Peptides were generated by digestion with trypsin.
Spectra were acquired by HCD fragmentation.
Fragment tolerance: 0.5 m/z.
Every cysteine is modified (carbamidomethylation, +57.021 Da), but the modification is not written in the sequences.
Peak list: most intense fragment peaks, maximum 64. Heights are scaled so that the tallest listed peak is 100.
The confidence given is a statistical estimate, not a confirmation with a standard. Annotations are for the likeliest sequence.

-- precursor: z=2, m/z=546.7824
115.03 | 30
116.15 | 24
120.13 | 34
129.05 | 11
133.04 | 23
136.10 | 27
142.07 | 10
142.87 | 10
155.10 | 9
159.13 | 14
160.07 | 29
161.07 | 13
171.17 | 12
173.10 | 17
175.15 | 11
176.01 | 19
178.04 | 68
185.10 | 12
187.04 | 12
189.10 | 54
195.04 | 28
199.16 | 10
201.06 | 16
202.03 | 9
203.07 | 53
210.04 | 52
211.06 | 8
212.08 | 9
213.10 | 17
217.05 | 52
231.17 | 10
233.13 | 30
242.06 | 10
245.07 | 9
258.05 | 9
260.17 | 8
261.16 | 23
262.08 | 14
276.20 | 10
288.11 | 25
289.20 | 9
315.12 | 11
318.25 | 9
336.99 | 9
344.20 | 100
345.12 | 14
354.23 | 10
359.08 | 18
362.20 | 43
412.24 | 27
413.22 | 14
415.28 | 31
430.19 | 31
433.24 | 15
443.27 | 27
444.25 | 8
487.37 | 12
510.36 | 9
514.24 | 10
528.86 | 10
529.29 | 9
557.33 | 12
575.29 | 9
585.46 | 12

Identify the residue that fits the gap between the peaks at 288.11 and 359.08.
A difference of 70.97 is observed; it matches alanine (A), residue mass 71.04.

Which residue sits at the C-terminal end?
Alanine [A].

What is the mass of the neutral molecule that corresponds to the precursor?
M = (m/z − 1.00728) × 2 = 1091.550 Da.

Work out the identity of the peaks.
136.10: Imm-Y
185.10: y2-H2O
189.10: a2
203.07: y2
217.05: b2
260.17: a3
288.11: b3
359.08: b4
430.19: b5

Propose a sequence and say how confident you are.
SEAAAPYTVLA (very high)

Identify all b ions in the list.
b2, b3, b4 and b5.

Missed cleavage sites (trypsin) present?
None were missed.

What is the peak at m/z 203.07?
The annotation at m/z 203.07 is y2, which stands for the last 2 residues (LA), charge 1+.

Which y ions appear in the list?
y2.